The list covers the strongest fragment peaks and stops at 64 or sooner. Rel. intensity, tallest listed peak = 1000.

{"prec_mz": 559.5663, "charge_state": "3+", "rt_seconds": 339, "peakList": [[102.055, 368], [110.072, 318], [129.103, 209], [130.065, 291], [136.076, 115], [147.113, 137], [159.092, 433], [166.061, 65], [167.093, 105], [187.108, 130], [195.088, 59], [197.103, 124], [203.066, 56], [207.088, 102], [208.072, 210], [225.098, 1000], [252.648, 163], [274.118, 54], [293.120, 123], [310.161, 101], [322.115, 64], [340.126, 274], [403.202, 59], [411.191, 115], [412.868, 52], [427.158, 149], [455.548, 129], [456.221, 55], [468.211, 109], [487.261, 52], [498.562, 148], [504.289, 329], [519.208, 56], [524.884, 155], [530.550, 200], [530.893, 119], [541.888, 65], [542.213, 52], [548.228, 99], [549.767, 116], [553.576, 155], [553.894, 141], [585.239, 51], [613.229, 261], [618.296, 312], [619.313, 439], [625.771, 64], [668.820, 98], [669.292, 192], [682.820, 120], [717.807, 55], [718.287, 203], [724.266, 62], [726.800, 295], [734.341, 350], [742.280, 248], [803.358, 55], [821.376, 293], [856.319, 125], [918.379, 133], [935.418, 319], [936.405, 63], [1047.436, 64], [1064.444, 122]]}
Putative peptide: SHN(deam)SWENSDDSRNK
Certainty: very high, 99%
Modifications: deamidation on N3 | Molecular formula: C66H97N23O29 | Calculated mass: 1675.6823 Da | Error: -3.1 ppm | Bonds covered: 10 of 13 | Protein's organism: Homo sapiens | Residues whose order the peaks leave open: S1-H2, S11-N13
Ions assigned: {"225.10": "b2", "619.31": "y5", "159.09": "immonium W", "102.06": "immonium E", "734.34": "y6", "504.29": "y4", "935.42": "y8", "110.07": "immonium H", "726.80": "y12^2", "821.38": "y7", "340.13": "b3", "613.23": "b5", "742.28": "b6", "129.10": "y1-18", "718.29": "y12-17^2", "669.29": "y11^2", "252.65": "y4^2", "427.16": "b4", "553.89": "precursor-17^3", "147.11": "y1", "918.38": "y8-17", "856.32": "b7", "197.10": "a2", "411.19": "y7^2", "468.21": "y8^2", "207.09": "b2-18", "310.16": "y5^2", "1047.44": "y9-17", "625.77": "y10^2", "322.12": "b3-18", "724.27": "b6-18", "203.07": "internal-N(deam)S", "803.36": "y7-18", "717.81": "y12-18^2", "274.12": "internal-SW", "487.26": "y4-17", "585.24": "a5"}

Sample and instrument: Sample: Homo sapiens. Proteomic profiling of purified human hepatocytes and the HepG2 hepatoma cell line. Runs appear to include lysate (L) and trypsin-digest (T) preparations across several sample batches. Digestion was done with trypsin. Fragmentation | HCD.